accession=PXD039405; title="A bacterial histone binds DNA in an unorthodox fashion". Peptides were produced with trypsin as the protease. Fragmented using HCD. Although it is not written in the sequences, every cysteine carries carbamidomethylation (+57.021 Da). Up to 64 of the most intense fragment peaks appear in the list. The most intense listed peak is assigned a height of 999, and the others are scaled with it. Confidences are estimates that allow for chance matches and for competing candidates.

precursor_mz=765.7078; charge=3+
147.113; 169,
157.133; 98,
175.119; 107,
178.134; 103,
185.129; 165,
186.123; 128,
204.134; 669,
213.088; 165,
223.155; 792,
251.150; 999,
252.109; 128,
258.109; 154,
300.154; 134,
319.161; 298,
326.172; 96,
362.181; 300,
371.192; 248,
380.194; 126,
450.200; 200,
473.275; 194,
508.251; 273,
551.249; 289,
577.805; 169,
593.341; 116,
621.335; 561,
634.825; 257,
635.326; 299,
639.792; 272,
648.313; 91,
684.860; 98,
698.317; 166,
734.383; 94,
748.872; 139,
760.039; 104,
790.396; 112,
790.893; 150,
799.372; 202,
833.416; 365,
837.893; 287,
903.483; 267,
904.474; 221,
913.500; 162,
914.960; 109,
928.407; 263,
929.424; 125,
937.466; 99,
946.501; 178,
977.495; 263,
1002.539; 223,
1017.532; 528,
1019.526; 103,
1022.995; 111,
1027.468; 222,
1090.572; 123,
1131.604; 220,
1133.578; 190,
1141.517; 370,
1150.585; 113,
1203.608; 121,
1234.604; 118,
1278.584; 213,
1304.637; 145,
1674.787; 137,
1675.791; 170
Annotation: 147.11 = y1, 157.13 = int(LA-CO), 185.13 = int(LA), 186.12 = y2-H2O, 204.13 = y2, 213.09 = int(PD), 223.16 = a2, 251.15 = b2, 252.11 = int(HN), 258.11 = int(EQ), 300.15 = int(DLA), 319.16 = y3, 326.17 = int(LPD), 362.18 = b3-H2O, 371.19 = int(LEQ), 380.19 = b3, 450.20 = y4, 508.25 = b4, 551.25 = y5, 577.81 = b10++, 593.34 = a5, 621.34 = b5, 634.83 = b11++, 635.33 = b11++ isotope, 639.79 = y11++, 648.31 = int(PDLAHN), 698.32 = y6, 748.87 = b13++, 760.04 = parent-NH3+++, 790.40 = b14-H2O++, 790.89 = b14-NH3++, 799.37 = y7, 833.42 = b7, 837.89 = y15++, 928.41 = y8, 946.50 = b8, 1017.53 = b9, 1023.00 = y18++, 1027.47 = y9, 1141.52 = y10, 1278.58 = y11, 1674.79 = y15, 1675.79 = y15 isotope
Likeliest peptide: HLEQLPDLAHNVETFTMDGK
Confidence: 99%
Lower-ranked matches: none in contention
Monoisotopic mass: 2294.1001 Da
Precursor mass error: +0.6 ppm
Matched intensity: 77%
Bonds covered: 17 of 19
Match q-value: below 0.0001
Organism: Bdellovibrio bacteriovorus
Neutral mass: 2294.102 Da
Order not shown by the fragments: H1-L2, P6-D7